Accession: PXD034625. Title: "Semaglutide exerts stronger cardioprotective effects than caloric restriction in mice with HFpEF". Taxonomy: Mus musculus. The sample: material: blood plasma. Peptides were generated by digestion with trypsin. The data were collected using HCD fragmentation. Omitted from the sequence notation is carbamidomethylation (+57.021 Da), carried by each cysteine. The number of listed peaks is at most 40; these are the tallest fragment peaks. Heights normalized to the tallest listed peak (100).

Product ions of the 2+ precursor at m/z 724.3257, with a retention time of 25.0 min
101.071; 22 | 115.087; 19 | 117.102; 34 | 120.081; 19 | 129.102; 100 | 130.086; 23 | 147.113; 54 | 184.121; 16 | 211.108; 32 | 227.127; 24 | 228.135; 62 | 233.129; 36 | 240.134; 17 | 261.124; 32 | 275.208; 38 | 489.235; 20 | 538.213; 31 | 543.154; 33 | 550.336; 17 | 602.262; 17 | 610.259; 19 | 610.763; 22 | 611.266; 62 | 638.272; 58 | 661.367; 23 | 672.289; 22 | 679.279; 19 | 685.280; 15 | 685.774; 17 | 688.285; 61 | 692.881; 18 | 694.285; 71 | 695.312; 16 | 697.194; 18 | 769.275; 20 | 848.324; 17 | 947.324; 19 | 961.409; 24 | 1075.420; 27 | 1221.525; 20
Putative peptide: VQPYLDEFQKK with an iron(III) ion in place of three protons (+52.911 Da); the site is not settled
Probability: 90%
Neutral mass: 1446.637 Da
Identified fragments:
mz,ion
101.071,imm Q
120.081,imm F
129.102,y1-18
130.086,y1-17
147.113,y1
211.108,b2-17
228.135,b2
275.208,y2
550.336,y4
610.763,y9^2
661.367,y5-18
769.275,b6